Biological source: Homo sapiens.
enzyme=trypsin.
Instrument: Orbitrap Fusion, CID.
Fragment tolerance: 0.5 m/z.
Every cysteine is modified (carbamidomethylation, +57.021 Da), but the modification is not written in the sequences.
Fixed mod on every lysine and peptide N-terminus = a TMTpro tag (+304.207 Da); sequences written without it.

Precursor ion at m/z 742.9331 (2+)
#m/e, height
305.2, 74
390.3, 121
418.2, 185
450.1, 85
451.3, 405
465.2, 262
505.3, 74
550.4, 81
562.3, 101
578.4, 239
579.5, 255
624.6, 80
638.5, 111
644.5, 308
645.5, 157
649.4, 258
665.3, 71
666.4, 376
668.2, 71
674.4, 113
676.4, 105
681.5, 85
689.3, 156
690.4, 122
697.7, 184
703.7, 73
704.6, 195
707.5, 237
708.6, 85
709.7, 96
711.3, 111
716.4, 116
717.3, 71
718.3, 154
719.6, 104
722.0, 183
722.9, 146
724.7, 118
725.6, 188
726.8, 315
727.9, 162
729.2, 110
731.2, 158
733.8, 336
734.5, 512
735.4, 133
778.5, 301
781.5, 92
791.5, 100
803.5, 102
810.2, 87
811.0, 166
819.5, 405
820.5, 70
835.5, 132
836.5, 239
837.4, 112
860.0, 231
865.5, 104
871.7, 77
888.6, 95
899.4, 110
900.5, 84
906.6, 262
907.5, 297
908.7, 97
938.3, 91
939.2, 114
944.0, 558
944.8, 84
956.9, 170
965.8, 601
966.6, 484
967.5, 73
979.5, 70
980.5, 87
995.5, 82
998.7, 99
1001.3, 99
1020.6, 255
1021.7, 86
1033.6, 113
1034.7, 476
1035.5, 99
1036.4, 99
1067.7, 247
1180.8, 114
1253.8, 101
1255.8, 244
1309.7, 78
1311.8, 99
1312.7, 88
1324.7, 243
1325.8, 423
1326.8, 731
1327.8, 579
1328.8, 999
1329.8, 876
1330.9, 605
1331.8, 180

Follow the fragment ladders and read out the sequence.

Neutral precursor mass: 1483.852 Da, from m/z 742.9331 at charge 2+.

y ladder from the C-terminus, baseline water + proton = 19.018:
y1 451.3: +432.3 = K(+304.21)
y2 579.5: +128.2 = Q
y3 707.5: +128.0 = Q
y4 836.5: +129.0 = E
y5 907.5: +71.0 = A
y6 1020.6: +113.1 = L/I
Gap between the last y ion and the whole peptide (MH+): 464.3 = C(+57.02) with the terminal +304.21

b series, N-terminal end first, starting from the mass of a proton (1.007):
b1 465.2: +464.2 = C(+57.02) with the terminal +304.21
b2 578.4: +113.2 = L/I
b3 649.4: +71.0 = A
b4 778.5: +129.1 = E
b5 906.6: +128.1 = Q
b6 1034.7: +128.1 = Q
Delta (MH+ - H2O - last b): 432.1 = K(+304.21)

Spectrum assigned to CLAEQQK (calc. 1483.831 Da). The steps do not tell L from I, so the letters chosen there are not shown by the ladders.

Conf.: 0.90
Identified fragments:
1034.7,b6
819.5,y4-17
451.3,y1
733.8,precursor-18^2
778.5,b4
907.5,y5
465.2,b1
906.6,b5
649.4,b3
579.5,y2
1020.6,y6
578.4,b2
836.5,y4
707.5,y3
837.4,y4 13C
1035.5,b6 13C
908.7,y5 13C
1021.7,y6 13C
708.6,y3 13C
550.4,a2
820.5,y4-17 13C